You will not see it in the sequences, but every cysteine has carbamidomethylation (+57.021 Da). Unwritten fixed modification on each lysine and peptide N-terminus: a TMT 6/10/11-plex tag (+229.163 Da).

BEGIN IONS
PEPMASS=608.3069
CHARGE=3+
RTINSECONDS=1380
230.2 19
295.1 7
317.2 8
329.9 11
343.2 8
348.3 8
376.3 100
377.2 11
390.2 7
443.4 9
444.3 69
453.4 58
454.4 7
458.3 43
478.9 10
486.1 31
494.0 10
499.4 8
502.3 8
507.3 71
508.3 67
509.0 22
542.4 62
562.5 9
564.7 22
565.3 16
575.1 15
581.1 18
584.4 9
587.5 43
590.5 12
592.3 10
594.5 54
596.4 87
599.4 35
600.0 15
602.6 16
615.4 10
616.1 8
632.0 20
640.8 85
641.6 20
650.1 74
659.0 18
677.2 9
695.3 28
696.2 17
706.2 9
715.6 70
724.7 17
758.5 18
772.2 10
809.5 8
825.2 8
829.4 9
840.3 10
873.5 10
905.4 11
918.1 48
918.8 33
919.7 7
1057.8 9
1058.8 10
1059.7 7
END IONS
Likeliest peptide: CPDNSDPLTSMK (99%)
Modifications: only the fixed ones
Chemical formula: C70[13C]8H129N17[15N]2O26S2
Mass error: -1.0 ppm
Share of listed intensity explained: 36%
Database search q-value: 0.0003
From protein: Unconventional myosin-IXb (MYO9B, Q13459)
Measured neutral mass: 1821.899 Da
Order taken from the database: P2-D6, P7-L8
Marked peaks:
- 376.3: y_1+
- 650.1: b_10-H2O++
- 507.3: y_2+
- 715.6: b_11-H2O++
- 453.4: y_6++
- 594.5: y_3+
- 695.3: y_4+
- 564.7: b_8++
- 659.0: b_10++
- 724.7: b_11++
- 377.2: y_1+ 13C
- 905.4: y_6+
- 615.4: b_9++
- 348.3: y_4++
- 499.4: b_7-H2O++
- 390.2: b_1+

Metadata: In terms of species, the sample is from Homo sapiens. Proteolytic enzyme: trypsin. Fragmentation | CID. Low-resolution MS/MS; allow 0.5 m/z on fragment masses.